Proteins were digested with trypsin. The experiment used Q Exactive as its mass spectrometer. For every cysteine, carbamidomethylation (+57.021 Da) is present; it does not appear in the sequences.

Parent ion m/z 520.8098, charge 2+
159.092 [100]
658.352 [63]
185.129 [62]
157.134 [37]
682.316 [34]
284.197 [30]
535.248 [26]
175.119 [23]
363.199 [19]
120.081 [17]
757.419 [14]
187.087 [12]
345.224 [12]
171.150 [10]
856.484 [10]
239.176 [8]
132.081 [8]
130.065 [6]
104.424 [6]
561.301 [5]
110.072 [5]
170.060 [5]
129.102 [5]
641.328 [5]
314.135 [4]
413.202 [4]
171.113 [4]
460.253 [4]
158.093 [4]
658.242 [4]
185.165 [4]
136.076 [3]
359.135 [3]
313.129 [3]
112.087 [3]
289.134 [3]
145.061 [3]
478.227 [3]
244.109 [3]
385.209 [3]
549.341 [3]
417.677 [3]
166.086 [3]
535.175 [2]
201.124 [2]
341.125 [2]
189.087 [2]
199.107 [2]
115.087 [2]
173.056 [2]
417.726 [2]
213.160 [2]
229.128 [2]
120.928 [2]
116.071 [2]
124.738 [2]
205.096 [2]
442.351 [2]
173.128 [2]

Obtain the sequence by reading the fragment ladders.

The precursor ion at m/z 520.8098 carries charge 2+, so its neutral mass is 1039.605 Da.

y ladder, read from the C-terminal end, beginning with water plus a proton (19.018):
y1 175.119: +156.101 = R
y3 345.224: +170.105 = possibly A + V, or G + L/I (order not shown)
y4 460.253: +115.029 = D
y5 561.301: +101.048 = T
y6 658.352: +97.051 = P
y7 757.419: +99.067 = V
y8 856.484: +99.065 = V
Last y -> MH+ (whole peptide): 184.13 = possibly A + L/I (order not shown)

The b ions, taken from the N-terminus, build up from a proton (1.007):
b2 185.129: +184.122 = possibly A + L/I (order not shown)
b3 284.197: +99.068 = V

The steps fix <184.122>VVPTD<170.105>R, where a mass stands for residues that they leave open.

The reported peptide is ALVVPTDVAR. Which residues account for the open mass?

184.122: AL, 184.121 by calculation
170.105: VA, 170.106 by calculation
The whole peptide comes to 1039.603 Da, against 1039.605 measured.

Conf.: secure
What each peak is: y1 175.12, y3 345.22, y4 460.25, y5 561.30, y6 658.35, y7 757.42, y8 856.48, b2 185.13, b3 284.20, y1-NH3 158.09, y2-NH3 229.13, y6-NH3 641.33, a2 157.13, internal VA 171.11, internal LV-CO 185.17, internal PT 199.11, internal LV 213.16, internal PTD 314.14, internal VPTD 413.20, imm. R-NH3 112.09
Probably co-isolated: DGWFGDTSR, 2+, precursor 520.73. Ions: b2 173.06, b3 359.14, y3 363.20, y4 478.23, y5 535.25, y6 682.32